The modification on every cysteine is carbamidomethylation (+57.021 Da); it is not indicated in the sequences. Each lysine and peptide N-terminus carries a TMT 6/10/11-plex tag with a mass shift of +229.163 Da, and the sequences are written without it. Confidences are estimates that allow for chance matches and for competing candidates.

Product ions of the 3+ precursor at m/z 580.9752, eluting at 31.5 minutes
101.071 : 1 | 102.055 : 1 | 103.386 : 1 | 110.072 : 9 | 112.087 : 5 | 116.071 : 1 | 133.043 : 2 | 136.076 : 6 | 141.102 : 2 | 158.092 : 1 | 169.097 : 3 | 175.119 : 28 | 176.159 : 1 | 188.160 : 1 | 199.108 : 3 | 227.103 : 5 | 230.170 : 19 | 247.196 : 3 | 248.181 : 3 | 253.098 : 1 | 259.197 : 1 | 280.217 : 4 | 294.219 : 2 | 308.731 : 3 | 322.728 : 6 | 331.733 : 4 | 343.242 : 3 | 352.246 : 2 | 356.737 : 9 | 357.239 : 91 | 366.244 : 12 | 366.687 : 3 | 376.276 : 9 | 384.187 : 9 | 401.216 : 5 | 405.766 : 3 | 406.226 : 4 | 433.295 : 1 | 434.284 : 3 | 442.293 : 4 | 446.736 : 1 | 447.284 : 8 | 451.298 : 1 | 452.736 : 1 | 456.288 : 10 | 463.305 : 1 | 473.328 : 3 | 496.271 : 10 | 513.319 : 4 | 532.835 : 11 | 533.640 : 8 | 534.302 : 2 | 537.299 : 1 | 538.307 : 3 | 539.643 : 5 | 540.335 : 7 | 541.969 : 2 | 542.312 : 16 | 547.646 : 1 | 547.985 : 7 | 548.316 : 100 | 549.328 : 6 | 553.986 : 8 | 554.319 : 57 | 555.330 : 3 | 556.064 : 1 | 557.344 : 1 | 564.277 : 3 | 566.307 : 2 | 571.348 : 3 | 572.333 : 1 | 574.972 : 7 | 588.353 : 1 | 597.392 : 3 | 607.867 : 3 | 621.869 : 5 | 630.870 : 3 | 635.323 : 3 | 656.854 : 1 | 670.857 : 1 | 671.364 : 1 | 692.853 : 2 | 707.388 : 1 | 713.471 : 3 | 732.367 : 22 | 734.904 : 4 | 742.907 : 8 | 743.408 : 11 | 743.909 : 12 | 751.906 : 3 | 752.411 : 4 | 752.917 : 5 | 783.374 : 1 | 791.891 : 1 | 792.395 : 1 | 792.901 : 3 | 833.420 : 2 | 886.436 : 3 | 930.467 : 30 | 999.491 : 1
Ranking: {"KGS[Phospho]PTPAYPER": "99%"}
Calculated mass: 1739.9013 Da; Precursor error: +1.4 ppm; Share of listed intensity explained: 57%; From protein: Protein FAM83H (Fam83h, Q148V8); Taxon: Mus musculus; Observed mass: 1739.904 Da; Order taken from the database: P9-E10
What each peak is:
175.119: y1 +R
401.216: y3 +PE
564.277: y4 +Y
635.323: y5 +A
732.367: y6 +P
366.687: y6^2
833.420: y7 +T
930.467: y8 +P
294.219: b1^2 +K
322.728: b2^2 +G
406.226: b3^2 +S[Phospho]
670.857: b8^2
158.092: y1-17
384.187: y3-17
999.491: y9-98
713.471: b3-98
357.239: b3-98^2
405.766: b4-98^2
456.288: b5-98^2
496.271: b5-18^2
540.335: b7-98^2
621.869: b8-98^2
734.904: b10-98^2
548.316: precursor-98^3
574.972: precursor-18^3
141.102: internal PA-28
169.097: internal PA
199.108: internal PT
227.103: internal PE
102.055: Imm-E
112.087: Imm-R-17
136.076: Imm-Y
230.170: whole tag
671.364: b8^2+i

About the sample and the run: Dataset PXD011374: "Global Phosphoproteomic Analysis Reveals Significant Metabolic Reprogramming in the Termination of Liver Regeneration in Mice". The sample analysed here came from Mus musculus. Recorded for this sample: material: liver; extract: phosphopeptides (IMAC enrichment). Digested with trypsin. Spectra were recorded on Q Exactive Plus using HCD fragmentation.